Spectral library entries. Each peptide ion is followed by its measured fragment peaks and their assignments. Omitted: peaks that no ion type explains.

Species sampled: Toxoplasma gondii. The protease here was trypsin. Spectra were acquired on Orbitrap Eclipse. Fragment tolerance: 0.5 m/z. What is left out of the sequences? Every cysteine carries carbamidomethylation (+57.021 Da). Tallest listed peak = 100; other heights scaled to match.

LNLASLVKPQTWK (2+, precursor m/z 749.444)
129.10 43 y1-H2O
147.14 27 y1
159.13 46 imm(W)
211.11 30 b2-NH3
228.14 100 b2
341.27 54 b3
636.07 66 y11(2+)
659.44 76 y5
660.46 35 y5 13C
676.61 34 b12(2+)
711.50 28 b7
740.67 42 precursor-H2O(2+)
787.55 50 y6
886.59 60 y7
887.64 30 y7 13C
1086.73 51 y9
1087.73 27 y9 13C
1157.89 53 y10
Certainty: secure

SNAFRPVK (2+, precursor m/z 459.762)
129.10 69 y1-H2O
147.04 58 y1
185.12 23 b2-NH3
202.08 63 b2
273.05 23 b3
343.29 30 y3
359.41 31 y6(2+)
416.51 27 y7(2+)
451.20 45 precursor-H2O(2+)
499.31 17 y4
559.35 18 b5-NH3
576.45 18 b5
646.50 62 y5
647.45 32 y5 13C
700.44 20 y6-NH3
717.52 100 y6
718.56 41 y6 13C
772.44 16 b7
Certainty: secure